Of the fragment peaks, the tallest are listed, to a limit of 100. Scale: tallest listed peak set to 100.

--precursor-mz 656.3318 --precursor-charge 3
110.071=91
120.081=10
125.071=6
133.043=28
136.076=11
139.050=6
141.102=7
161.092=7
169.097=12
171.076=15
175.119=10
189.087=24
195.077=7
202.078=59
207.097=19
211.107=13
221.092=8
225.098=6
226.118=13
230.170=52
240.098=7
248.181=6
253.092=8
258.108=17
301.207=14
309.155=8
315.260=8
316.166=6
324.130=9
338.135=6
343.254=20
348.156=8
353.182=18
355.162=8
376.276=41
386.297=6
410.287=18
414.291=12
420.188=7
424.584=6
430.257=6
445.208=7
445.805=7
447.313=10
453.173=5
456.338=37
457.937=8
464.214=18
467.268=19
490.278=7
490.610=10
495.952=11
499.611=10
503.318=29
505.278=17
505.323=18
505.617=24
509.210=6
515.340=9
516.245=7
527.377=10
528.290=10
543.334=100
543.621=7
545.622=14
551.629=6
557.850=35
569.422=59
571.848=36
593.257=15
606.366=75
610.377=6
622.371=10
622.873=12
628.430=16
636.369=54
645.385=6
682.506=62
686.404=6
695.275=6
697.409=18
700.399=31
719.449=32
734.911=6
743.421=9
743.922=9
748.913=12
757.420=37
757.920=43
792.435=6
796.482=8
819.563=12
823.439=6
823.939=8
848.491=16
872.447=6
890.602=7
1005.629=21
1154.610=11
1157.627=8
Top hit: [+229.1629]-LLILHADHEQNC[+57.0215]STS (0.99)
Explained intensity: 41%; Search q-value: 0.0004; Neutral mass: 1965.974 Da
Annotated peaks: 207.097 (y2), 343.254 (b1), 456.338 (b2), 569.422 (b3), 682.506 (b4), 819.563 (b5), 410.287 (b5²⁺), 890.602 (b6), 445.805 (b6²⁺), 1005.629 (b7), 503.318 (b7²⁺), 571.848 (b8²⁺), 636.369 (b9²⁺), 700.399 (b10²⁺), 757.420 (b11²⁺), 189.087 (y2-H2O), 748.913 (b11-NH3²⁺), 315.260 (a1), 324.130 (int. HAD), 453.173 (int. ADHE), 509.210 (int. HEQN), 110.071 (Imm-H), 133.043 (Imm-C(cam)), 230.170 (whole tag), 757.920 (b11²⁺ 13C)

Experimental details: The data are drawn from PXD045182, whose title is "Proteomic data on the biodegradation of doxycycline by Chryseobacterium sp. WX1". Species sampled: Chryseobacterium sp. P567. Recorded for this sample: strain: WX1; material: cells; time: 24 h; medium: doxycycline degradation medium. The protein sample was treated with trypsin for digestion. Instrument: Orbitrap Exploris 480 (fragmentation by HCD).